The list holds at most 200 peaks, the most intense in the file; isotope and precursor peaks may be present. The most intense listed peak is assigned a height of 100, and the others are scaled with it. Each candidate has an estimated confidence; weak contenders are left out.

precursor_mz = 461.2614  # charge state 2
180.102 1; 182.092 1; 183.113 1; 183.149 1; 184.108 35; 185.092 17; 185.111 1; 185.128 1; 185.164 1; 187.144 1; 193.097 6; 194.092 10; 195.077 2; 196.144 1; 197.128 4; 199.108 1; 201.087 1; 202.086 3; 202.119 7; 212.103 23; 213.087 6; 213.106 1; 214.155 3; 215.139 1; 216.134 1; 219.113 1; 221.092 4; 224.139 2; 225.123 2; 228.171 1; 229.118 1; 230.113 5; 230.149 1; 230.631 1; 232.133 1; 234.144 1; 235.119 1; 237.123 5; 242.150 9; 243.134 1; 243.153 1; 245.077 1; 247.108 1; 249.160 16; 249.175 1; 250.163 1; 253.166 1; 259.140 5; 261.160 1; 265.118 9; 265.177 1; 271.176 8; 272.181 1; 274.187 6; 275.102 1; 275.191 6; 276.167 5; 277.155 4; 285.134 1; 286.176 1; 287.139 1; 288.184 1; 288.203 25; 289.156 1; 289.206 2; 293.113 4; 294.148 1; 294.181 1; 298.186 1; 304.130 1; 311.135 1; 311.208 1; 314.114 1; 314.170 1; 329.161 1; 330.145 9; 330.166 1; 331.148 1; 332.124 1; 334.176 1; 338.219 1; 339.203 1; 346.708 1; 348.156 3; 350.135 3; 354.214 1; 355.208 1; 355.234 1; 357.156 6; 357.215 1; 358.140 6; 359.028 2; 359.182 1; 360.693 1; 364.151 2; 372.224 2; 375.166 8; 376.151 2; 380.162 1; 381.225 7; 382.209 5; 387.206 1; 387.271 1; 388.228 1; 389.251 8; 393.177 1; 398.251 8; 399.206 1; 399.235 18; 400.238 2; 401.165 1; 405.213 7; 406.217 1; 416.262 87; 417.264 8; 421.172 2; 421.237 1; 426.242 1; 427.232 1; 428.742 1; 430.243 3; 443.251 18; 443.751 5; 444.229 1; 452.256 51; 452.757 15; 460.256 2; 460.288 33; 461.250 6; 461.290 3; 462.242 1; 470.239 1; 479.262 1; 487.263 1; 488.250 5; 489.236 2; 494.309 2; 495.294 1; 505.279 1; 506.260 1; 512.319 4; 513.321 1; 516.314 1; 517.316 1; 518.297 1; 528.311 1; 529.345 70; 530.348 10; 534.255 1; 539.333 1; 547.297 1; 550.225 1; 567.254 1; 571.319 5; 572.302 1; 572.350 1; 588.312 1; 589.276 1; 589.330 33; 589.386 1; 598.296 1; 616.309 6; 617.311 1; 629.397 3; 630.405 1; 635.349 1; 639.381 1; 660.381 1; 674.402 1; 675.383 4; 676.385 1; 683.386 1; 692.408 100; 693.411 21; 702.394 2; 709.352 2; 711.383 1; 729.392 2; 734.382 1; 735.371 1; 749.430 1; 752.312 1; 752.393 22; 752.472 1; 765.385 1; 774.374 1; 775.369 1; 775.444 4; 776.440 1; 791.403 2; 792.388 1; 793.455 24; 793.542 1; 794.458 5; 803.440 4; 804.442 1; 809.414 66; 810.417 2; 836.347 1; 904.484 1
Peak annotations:
y2 +LR	288.203
y3 +Q	416.262
y4 +I	529.345
y4^2	265.177
y5 +Y	692.408
y5^2	346.708
y6 +T	793.455
b2 +QT	230.113
b3 +Y	393.177
b4 +I	506.260
y2-17	271.176
y3-18	398.251
y3-17	399.235
y4-17	512.319
y5-17	675.383
y6-18	775.444
y6-18^2	388.228
b2-18	212.103
b2-17	213.087
b3-18	375.166
b3-17	376.151
b4-18	488.250
b4-17	489.236
b5-18	616.309
b6-18	729.392
a2	202.119
precursor-18^2	452.256
int IQ-28	214.155
int TY-28	237.123
int IQ	242.150
int TY-18	247.108
int YI-28	249.160
int TY	265.118
int YI	277.155
int IQL	355.234
int YIQ	405.213
int YIQL	518.297
b2-18 13C	213.106
int IQ 13C	243.153
int YI-28 13C	250.163
y2-17 13C	272.181
y2 13C	289.206
y3-17 13C	400.238
int YIQ 13C	406.217
y3 13C	417.264
precursor-18^2 13C	452.757
y4-17 13C	513.321
y4 13C	530.348
b5-18 13C	617.311
y5-17 13C	676.385
y5 13C	693.411
y6 13C	794.458
Peptide candidates:
1) QTYIQLR [0.99]
Modifications: none | Precursor error: +0.3 ppm | Bond coverage: 5 of 6 | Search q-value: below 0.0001 | Protein match: HIT family protein (CT0760, Q8KEC9) | Protein positions: 155-161 | Taxon: Chlorobaculum tepidum | Order taken from the database: L6-R7
Probable co-eluting peptide: LGYEALTR [z=2] - y2 276.167, b3 334.176, y3 389.251, y4 460.288, b5 534.255, y5 589.330, y6 752.393, y7 809.414

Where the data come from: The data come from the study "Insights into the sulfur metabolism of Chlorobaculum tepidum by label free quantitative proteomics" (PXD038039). The sample was taken from Chlorobaculum tepidum TLS. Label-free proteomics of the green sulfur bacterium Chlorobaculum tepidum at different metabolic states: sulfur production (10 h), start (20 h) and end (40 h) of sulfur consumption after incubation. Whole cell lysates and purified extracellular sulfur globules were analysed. Conditions of this sample: material: whole cell lysate; time: 40 hours post incubation. Peptides were produced with trypsin as the protease. The spectra were recorded with HCD fragmentation.